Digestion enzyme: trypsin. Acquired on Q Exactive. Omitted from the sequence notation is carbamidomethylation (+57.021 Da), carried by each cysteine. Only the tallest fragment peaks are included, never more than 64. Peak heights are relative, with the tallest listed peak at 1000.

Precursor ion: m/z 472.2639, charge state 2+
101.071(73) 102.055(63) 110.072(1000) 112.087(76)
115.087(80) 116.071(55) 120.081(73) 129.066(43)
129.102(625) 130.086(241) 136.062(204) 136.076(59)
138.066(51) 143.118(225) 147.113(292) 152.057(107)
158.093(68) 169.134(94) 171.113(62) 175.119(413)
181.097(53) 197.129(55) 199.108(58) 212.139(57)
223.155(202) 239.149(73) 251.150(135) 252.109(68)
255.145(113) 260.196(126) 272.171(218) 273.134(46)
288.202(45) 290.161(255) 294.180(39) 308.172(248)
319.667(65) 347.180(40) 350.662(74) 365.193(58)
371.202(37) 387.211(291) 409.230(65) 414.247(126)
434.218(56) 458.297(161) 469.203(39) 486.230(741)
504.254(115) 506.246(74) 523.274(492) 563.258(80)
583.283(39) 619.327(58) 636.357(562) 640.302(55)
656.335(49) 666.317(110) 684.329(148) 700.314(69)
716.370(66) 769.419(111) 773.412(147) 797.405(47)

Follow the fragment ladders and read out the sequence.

The neutral mass is 942.513 Da for the 2+ precursor at m/z 472.2639.

y fragments, read from the C-terminus, starting with one water and one proton (19.018):
y1 175.119: +156.101 = R
y2 272.171: +97.052 = P
y3 409.230: +137.059 = H
y4 523.274: +114.044 = N
y5 636.357: +113.083 = L/I
y6 773.412: +137.055 = H
Gap from the last y ion to MH+: 170.11 = perhaps A + V, or G + L/I (order unknown)

Here is the b series, read from the N-terminus and starting from a proton (1.007):
b2 171.113: +170.106 = perhaps A + V, or G + L/I (order unknown)
b3 308.172: +137.059 = H

So far the sequence reads [170.106 Da]HLNHPR, with masses in place of the unread parts. L is written for L/I.

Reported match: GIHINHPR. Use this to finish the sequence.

GI weighs 170.106, for the gap of 170.106.
The whole peptide comes to 942.515 Da, against 942.513 measured.

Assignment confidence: secure
Peak annotations: y1 175.119, y2 272.171, y3 409.230, y4 523.274, y5 636.357, y6 773.412, y6²⁺ 387.211, b2 171.113, b3 308.172, y1-NH3 158.093, y2-NH3 255.145, y4-NH3 506.246, y5-NH3 619.327, b3-H2O 290.161, a2 143.118, int(IH-CO) 223.155, int(IH) 251.150, int(NH) 252.109, int(HIN) 365.193, Imm-H 110.072, Imm-R-NH3 112.087